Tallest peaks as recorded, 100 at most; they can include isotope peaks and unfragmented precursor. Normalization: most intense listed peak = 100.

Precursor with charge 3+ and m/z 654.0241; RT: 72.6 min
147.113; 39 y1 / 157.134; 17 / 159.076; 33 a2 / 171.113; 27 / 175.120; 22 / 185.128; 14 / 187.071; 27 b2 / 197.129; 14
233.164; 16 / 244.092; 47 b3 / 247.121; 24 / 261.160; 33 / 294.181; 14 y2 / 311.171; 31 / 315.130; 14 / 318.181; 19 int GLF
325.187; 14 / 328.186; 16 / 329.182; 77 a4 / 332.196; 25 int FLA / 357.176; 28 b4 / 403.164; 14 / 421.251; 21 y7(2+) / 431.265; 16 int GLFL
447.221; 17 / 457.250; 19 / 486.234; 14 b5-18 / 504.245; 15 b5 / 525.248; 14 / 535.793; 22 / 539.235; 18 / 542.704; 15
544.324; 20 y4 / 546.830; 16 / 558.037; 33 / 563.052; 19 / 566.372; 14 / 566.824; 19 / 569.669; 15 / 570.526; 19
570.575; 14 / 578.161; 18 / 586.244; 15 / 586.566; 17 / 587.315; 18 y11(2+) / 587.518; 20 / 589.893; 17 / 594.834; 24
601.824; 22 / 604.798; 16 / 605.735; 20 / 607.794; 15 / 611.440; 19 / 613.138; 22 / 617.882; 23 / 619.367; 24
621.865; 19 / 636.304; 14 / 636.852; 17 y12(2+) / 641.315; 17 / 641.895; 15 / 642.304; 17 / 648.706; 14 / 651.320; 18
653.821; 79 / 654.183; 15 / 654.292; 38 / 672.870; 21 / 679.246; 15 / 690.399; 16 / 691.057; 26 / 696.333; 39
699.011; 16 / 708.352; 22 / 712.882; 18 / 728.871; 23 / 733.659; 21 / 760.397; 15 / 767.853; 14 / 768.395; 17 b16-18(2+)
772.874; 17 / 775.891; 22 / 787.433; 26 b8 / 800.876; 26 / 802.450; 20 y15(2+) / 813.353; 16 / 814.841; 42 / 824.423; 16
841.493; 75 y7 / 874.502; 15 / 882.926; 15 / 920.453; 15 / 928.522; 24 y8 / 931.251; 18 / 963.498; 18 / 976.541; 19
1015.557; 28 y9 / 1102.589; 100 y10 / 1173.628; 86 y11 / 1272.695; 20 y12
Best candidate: ADGLFLAVASSSPTVHIFK
Probability: 99%
Monoisotopic mass: 1959.0466 Da | Explained intensity: 35% | Cleavages seen: 13 of 18 | Source protein: WD domain, G-beta repeat-containing protein (TGME49_288600, S8GHD4) | Location: 413-431 | Observed mass: 1959.050 Da

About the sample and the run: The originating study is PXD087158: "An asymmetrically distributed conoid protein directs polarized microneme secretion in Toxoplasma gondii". The sample originates from Toxoplasma gondii ME49. Conditions of this sample: extract: streptavidin enrichment of biotinylated proteins, in-gel tryptic digest. Protease: trypsin.